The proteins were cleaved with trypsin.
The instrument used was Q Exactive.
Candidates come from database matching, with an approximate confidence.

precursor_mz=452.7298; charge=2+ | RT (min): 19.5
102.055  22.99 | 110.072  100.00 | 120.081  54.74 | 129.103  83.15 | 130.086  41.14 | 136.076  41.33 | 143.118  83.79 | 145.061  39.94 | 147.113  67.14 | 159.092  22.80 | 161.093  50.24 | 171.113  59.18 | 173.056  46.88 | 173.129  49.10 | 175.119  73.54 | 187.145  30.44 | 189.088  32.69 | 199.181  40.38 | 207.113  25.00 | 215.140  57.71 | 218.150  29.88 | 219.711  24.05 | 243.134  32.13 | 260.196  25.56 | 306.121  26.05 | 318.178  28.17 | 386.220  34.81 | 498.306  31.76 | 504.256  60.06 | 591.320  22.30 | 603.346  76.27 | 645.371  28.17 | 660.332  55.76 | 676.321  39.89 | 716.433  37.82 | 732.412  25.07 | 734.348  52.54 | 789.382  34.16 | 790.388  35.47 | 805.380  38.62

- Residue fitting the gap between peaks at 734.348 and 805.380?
  Between the peaks lies a gap of 71.032, matching alanine (A), for which the residue mass is 71.037.

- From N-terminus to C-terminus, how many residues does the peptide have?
  Peptide length = 8 residues.

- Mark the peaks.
  147.113,y1 +K
318.178,y3 +GN
504.256,y4 +W
734.348,y6 +TE
805.380,y7 +A
171.113,b2 +VA
129.103,y1-H2O
130.086,y1-NH3
143.118,a2
102.055,immonium E
159.092,immonium W

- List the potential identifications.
  VATEWGNK
Est. probability: 0.99
Other candidates: none